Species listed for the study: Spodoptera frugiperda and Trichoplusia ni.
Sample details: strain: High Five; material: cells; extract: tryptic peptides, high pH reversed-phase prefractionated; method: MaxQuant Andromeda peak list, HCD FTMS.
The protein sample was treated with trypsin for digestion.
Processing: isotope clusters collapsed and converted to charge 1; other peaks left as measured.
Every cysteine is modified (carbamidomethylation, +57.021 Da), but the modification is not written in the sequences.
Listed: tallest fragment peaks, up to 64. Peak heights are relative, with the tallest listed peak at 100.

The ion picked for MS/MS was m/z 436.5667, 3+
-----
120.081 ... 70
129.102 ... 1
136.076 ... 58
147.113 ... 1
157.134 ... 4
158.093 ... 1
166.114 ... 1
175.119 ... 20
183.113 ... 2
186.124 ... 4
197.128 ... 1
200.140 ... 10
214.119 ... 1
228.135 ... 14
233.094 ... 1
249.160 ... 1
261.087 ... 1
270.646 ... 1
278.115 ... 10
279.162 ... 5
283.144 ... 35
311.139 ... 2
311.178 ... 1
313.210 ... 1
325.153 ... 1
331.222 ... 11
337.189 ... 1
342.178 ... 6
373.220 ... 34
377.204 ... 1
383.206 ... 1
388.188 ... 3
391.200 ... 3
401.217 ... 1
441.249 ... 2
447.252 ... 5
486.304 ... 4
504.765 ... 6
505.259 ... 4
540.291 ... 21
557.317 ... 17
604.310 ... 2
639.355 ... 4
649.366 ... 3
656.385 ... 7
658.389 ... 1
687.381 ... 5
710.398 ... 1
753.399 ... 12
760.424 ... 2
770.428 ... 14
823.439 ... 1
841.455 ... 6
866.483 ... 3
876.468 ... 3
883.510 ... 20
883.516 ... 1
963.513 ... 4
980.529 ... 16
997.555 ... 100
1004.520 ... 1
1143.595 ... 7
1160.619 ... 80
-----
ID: FYNLNVPERR [99%]
Monoisotopic mass: 1306.6782 Da; Error: +0.0 ppm; Cleavages seen: 8 of 9; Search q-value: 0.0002; Precursor neutral mass: 1306.678 Da
Interpreted peaks: 120.08: imm. F, 136.08: imm. Y, 158.09: y1-NH3, 166.11: y2++, 175.12: y1, 186.12: internal NV-CO, 197.13: internal VP, 200.14: internal NL-CO, 214.12: internal NV, 228.14: internal NL, 270.65: y4-NH3++, 278.12: internal YN, 279.16: y4++, 283.14: a2, 311.14: b2, 313.21: y2-H2O, 331.22: y2, 342.18: internal NLN, 377.20: y6-NH3++, 383.21: internal PER, 391.20: internal YNL, 441.25: internal NLNV, 540.29: y4-NH3, 557.32: y4, 639.36: y5-NH3, 656.39: y5, 753.40: y6-NH3, 770.43: y6, 866.48: y7-NH3, 883.51: y7, 980.53: y8-NH3, 997.56: y8, 1143.60: y9-NH3, 1160.62: y9